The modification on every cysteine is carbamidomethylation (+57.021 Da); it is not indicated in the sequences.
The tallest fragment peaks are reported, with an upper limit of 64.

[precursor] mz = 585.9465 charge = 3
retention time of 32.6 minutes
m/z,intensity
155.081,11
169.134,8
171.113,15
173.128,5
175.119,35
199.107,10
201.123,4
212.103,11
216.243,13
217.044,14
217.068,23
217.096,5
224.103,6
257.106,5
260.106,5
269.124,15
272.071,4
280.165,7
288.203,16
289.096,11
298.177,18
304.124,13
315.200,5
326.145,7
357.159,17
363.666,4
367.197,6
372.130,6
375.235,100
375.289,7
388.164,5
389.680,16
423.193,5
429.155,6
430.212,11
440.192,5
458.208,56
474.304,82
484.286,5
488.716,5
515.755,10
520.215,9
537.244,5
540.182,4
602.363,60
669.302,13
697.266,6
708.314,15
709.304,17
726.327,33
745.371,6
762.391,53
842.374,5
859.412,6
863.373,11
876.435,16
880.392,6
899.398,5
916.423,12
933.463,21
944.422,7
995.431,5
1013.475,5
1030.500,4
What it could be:
#1 TPVCPNGPGNCQVSLR - 98%
PTMs: only the fixed ones | Mass error: -0.9 ppm | Explained intensity: 80% | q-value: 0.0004 | Observed mass: 1754.818 Da | Peptide ends: one end was not made by the enzyme
What each peak is: 155.081 internal-GP, 171.113 a2, 173.128 internal-SL-CO, 175.119 y1, 199.107 b2, 201.123 internal-SL, 212.103 internal-PN, 260.106 internal-VC, 269.124 internal-PNG, 280.165 b3-H2O, 288.203 y2, 289.096 internal-CQ, 298.177 b3, 326.145 internal-NGPG, 357.159 internal-PVC, 375.235 y3, 388.164 internal-CQV, 429.155 internal-CPNG, 430.212 y7-NH3^2, 440.192 b4-H2O, 458.208 b4, 474.304 y4, 515.755 y9^2, 537.244 b5-H2O, 602.363 y5, 669.302 b6, 708.314 b7-H2O, 709.304 b7-NH3, 726.327 b7, 745.371 y6-NH3, 762.391 y6, 859.412 y7-NH3, 863.373 b9-NH3, 876.435 y7, 880.392 b9, 916.423 y8-NH3, 933.463 y8, 1013.475 y9-NH3, 1030.500 y9

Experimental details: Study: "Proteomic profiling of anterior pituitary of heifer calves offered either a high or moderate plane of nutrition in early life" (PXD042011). Sample organism: Bos taurus. Experimental condition: material: anterior pituitary; treatment: high plane of nutrition; time: 21 weeks of age. The proteins underwent trypsin digestion. The instrument was Q Exactive HF, and the fragmentation method was HCD.